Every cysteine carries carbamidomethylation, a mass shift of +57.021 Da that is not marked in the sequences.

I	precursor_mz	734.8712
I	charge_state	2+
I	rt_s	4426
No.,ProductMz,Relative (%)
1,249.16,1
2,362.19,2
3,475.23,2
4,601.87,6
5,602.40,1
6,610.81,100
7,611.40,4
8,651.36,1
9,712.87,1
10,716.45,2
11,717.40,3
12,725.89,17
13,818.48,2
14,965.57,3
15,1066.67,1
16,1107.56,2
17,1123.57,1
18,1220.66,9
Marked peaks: 362.19 = y3, 475.23 = y4, 717.40 = y6, 818.48 = y7, 965.57 = y8, 1220.66 = y11, 610.81 = y11²⁺, 249.16 = b2, 651.36 = b6, 1107.56 = b10, 601.87 = y11-H2O²⁺, 725.89 = precursor-H2O²⁺
Top hit: FTPGTFTNQITNK [99%]
Formula: C66H101N17O21 | Theoretical neutral mass: 1467.7358 Da | Taxon: Prymnesium parvum | Measured neutral mass: 1467.728 Da | Residues whose order the peaks leave open: F1-T2, P3-T5, N8-Q9, T11-K13

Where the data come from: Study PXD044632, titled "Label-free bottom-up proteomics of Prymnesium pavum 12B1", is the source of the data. Biological source: Prymnesium parvum. Sample conditions: strain: 12B1; material: lyophilized cell pellet; extract: tryptic peptides (urea/SDS lysate). Peptides were generated by digestion with trypsin. Measured on Orbitrap Fusion (CID). Fragments were measured at unit resolution, so match them within 0.5 m/z.